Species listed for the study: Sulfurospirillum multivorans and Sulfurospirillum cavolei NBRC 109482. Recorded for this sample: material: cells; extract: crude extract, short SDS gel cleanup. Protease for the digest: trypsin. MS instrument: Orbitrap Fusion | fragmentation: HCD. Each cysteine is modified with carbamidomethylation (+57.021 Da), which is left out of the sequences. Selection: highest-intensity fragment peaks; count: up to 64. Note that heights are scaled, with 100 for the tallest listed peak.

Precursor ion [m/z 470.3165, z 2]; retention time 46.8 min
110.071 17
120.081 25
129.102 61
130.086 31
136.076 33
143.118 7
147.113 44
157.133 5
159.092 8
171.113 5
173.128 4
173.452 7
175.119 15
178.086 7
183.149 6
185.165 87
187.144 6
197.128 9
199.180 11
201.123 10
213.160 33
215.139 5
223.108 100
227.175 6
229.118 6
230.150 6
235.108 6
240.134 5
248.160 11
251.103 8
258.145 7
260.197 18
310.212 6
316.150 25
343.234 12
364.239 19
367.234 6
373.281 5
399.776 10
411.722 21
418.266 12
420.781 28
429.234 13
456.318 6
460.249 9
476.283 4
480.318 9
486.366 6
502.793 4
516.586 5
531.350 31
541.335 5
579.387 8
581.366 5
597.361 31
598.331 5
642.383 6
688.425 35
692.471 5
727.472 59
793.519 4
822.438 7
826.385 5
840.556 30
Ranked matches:
- KLPIDILK, favoured, 75%
- PEIKIVLK, outside chance, 5%
The evidence is split between these peptides.
Identified fragments, taking the likeliest candidate: 129.102 y1-H2O, 130.086 y1-NH3, 147.113 y1, 260.197 y2, 373.281 y3, 793.519 b7